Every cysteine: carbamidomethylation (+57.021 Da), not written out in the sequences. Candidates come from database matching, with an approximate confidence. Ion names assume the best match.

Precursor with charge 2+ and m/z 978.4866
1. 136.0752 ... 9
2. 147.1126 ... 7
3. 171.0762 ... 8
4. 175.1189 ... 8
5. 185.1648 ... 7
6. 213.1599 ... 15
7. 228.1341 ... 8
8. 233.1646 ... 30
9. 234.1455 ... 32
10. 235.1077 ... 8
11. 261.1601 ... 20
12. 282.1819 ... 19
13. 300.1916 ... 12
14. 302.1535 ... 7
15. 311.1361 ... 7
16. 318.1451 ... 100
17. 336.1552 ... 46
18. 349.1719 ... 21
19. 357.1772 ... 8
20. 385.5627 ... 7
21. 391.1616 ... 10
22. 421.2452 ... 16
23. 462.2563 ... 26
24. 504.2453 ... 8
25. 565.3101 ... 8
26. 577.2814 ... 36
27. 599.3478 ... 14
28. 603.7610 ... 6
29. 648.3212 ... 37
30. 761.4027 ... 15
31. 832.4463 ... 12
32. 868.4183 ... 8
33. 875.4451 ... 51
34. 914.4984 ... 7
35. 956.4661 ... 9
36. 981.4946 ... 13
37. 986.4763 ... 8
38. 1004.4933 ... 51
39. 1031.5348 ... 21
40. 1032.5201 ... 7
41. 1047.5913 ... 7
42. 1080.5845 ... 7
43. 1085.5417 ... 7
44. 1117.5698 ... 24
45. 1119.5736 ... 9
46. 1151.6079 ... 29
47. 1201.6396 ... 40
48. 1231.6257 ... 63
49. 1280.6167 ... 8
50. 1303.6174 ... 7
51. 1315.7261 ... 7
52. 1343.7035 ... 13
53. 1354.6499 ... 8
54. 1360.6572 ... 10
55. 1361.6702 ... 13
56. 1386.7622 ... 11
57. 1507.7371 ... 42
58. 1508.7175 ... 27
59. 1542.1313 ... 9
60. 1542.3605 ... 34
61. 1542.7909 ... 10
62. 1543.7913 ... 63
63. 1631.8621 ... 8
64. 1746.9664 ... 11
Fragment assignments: 147.1126 -> y1+ +K | 234.1455 -> y2+ +S | 349.1719 -> y3+ +D | 462.2563 -> y4+ +L | 577.2814 -> y5+ +D | 648.3212 -> y6+ +A | 761.4027 -> y7+ +L | 875.4451 -> y8+ +N | 1004.4933 -> y9+ +E | 1117.5698 -> y10+ +I | 1231.6257 -> y11+ +N | 1360.6572 -> y12+ +E | 1507.7371 -> y13+ +F | 336.1552 -> b3+ +TSF | 986.4763 -> y9-H2O+ | 171.0762 -> b2-H2O+ | 318.1451 -> b3-H2O+ | 1361.6702 -> b12-H2O+ | 228.1341 -> int NI | 233.1646 -> int FI-CO | 235.1077 -> int SF | 261.1601 -> int FI | 357.1772 -> int ENI | 391.1616 -> int FEN | 504.2453 -> int IFEN
Candidates, best first:
1. TSFIFENIENLADLDSK [confident]
Modifications: none
Chemical formula: C87H134N20O31
Error: +3.2 ppm
Cleavages seen: 14 of 16
Measured neutral mass: 1954.959 Da

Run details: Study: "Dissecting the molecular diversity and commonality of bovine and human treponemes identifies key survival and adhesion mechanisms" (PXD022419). Recorded for this sample: organism: Treponema phagedenis; material: cell pellet. Protease: trypsin. Acquired on Q Exactive.